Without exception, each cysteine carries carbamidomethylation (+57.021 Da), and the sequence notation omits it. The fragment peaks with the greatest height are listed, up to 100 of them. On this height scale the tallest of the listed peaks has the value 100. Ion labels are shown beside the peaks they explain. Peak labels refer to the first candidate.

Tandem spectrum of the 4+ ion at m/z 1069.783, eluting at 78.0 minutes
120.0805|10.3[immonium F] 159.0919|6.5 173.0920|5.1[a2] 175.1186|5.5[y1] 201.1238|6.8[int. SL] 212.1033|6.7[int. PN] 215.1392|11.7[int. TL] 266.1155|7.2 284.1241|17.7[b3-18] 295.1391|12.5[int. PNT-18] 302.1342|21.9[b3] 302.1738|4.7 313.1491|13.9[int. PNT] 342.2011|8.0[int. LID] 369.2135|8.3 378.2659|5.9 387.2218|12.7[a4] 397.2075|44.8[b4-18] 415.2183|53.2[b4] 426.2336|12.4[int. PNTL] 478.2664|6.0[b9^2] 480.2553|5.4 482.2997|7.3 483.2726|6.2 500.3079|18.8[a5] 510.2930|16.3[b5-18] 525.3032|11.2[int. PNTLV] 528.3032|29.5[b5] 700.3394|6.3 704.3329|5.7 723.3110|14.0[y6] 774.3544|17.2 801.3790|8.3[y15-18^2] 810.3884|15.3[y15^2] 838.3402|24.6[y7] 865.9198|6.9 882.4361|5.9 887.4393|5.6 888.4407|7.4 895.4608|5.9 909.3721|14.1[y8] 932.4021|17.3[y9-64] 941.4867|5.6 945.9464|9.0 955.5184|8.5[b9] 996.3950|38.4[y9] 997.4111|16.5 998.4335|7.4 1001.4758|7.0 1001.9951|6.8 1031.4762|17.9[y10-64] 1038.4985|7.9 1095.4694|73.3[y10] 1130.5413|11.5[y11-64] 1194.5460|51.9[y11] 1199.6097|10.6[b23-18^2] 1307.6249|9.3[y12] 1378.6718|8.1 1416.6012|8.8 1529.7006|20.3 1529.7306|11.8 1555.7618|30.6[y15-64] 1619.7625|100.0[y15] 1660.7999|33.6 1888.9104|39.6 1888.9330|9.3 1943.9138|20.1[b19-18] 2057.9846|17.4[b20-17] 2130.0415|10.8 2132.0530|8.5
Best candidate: EATLIPSSRPPASDFMSSSLLIDIQPNTLVVSADQEM(+15.99)SGR
Est. probability: 90%
Not ruled out: none
Formula: C182H299N49O65S2; Matched intensity: 71%; Bonds covered: 13 of 39; Order taken from the database: E1-T3, P6-R9, P10-Q25, P26-T28, Q35-G39

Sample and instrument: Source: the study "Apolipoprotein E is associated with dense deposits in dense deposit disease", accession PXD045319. Species: Homo sapiens. The study compares the glomerular proteome of two forms of C3 glomerulopathy, dense deposit disease and C3 glomerulonephritis, to explain why deposits appear dense only in dense deposit disease. Glomeruli were laser-microdissected from kidney biopsies of patient cases and controls and analysed by label-free LC-MS/MS. Sample details: material: laser-microdissected glomeruli (FFPE kidney biopsy). Proteolysis: trypsin.